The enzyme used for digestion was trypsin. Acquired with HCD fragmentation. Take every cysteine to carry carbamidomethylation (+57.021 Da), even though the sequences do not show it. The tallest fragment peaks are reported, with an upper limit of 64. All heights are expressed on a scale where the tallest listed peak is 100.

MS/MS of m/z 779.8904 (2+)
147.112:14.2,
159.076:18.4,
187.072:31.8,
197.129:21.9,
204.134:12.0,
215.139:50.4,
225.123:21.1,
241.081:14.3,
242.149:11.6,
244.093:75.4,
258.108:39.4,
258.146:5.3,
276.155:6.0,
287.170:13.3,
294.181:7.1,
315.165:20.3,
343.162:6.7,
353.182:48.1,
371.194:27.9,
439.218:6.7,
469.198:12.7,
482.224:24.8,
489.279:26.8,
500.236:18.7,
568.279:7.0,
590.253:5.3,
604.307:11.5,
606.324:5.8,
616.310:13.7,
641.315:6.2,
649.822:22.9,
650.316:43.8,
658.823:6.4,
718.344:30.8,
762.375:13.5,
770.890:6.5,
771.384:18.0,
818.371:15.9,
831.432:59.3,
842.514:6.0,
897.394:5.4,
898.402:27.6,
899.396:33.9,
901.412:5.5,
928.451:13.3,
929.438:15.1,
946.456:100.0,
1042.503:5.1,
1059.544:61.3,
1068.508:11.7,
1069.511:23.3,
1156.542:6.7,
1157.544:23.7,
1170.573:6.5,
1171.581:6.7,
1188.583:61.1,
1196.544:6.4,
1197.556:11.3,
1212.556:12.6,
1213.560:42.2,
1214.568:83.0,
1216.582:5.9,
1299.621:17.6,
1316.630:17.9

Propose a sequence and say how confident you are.
1) EIQEIDLNDREGK: 99%

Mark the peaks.
946.456 (y8) | 1059.544 (y9) | 1188.583 (y10) | 831.432 (y7) | 215.139 (a2) | 353.182 (b3-H2O) | 650.316 (y11-NH3^2) | 258.108 (internal QE) | 187.072 (internal EG) | 718.344 (y6) | 371.194 (b3) | 489.279 (y4) | 482.224 (b4-H2O) | 649.822 (y11-H2O^2) | 225.123 (b2-H2O) | 315.165 (y3-H2O) | 500.236 (b4) | 159.076 (internal EG-CO) | 771.384 (parent-NH3^2) | 1316.630 (y11) | 1299.621 (y11-NH3) | 929.438 (y8-NH3) | 147.112 (y1) | 928.451 (y8-H2O) | 204.134 (y2) | 242.149 (internal IQ) | 604.307 (y5) | 1171.581 (y10-H2O+i) | 343.162 (internal DLN) | 770.890 (parent-H2O^2) | 1170.573 (y10-H2O) | 658.823 (y11^2) | 1042.503 (y9-NH3)